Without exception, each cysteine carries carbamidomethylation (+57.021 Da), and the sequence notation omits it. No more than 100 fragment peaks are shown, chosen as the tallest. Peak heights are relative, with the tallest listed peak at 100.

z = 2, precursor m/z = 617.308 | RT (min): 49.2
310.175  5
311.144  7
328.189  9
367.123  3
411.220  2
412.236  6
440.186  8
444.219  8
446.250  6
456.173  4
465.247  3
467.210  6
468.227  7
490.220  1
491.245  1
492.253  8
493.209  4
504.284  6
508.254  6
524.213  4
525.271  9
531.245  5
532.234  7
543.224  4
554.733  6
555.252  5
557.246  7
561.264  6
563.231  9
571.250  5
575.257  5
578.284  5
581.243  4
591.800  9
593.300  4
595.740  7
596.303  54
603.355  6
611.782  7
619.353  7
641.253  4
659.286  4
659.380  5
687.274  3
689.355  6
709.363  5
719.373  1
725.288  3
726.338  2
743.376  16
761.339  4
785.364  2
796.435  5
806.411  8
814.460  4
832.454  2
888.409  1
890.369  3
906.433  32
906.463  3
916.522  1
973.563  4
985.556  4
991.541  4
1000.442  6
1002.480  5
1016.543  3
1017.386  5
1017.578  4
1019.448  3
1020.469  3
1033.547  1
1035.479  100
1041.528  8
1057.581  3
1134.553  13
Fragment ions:
310.175  b3-H2O
328.189  b3
411.220  y3
440.186  internal EYF
491.245  b4
525.271  y4
578.284  y5-H2O
596.303  y5
709.363  b6
726.338  y6-NH3
743.376  y6
888.409  y7-H2O
906.433  y7
1035.479  y8
1134.553  y9
Call: VVEYFANYTK (confident)
Calculated mass: 1232.6077 Da
Matched intensity: 47%
Backbone bonds with an ion: 7 of 9
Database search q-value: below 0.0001

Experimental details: The sample derives from Flavobacterium johnsoniae. The sample: medium: CYE medium. Proteins were digested with trypsin. These spectra were measured on timsTOF Pro.